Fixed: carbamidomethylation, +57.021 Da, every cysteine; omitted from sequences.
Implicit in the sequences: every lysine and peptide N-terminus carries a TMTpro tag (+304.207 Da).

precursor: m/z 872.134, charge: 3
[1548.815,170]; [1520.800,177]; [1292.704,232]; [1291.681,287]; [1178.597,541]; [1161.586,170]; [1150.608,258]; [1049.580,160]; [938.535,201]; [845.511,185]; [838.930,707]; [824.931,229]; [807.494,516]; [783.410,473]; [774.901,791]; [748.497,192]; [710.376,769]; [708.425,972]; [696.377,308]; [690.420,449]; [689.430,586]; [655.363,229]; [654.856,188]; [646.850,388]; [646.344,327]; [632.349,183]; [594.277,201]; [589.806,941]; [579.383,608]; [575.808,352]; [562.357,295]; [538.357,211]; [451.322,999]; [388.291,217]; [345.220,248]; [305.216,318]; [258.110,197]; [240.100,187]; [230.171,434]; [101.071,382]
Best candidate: RLDGESSELQEQMVEQK, almost certain, 99%
Mods: only the fixed ones
Elemental formula: C97[13C]14H186N26[15N]4O39S
Calculated monoisotopic mass: 2613.3565 Da
Protein: Myosin-14 (Myh14, Q6URW6)
Neutral mass: 2613.380 Da
Order not fixed by the main ion series: R1-D3, G4-S7
Assignments:
- 101.071: imm Q
- 240.100: internal-QE-H2O
- 258.110: internal-QE
- 305.216: cleaved tag
- 345.220: b3++
- 451.322: y1
- 562.357: y2-NH3
- 579.383: y2
- 589.806: b8++
- 646.344: b9++
- 646.850: b9++ M+1
- 689.430: b3
- 690.420: y3-H2O
- 708.425: y3
- 710.376: b10++
- 774.901: b11++
- 783.410: y10++
- 807.494: y4
- 838.930: b12++
- 938.535: y5
- 1049.580: y6-NH3
- 1150.608: a8
- 1161.586: b8-NH3
- 1178.597: b8
- 1291.681: b9
- 1548.815: y10-NH3

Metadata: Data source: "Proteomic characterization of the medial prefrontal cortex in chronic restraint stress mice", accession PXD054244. Derived from Mus musculus. Sample details: material: medial prefrontal cortex. The proteins had been digested by trypsin. Instrument | Orbitrap Fusion Lumos.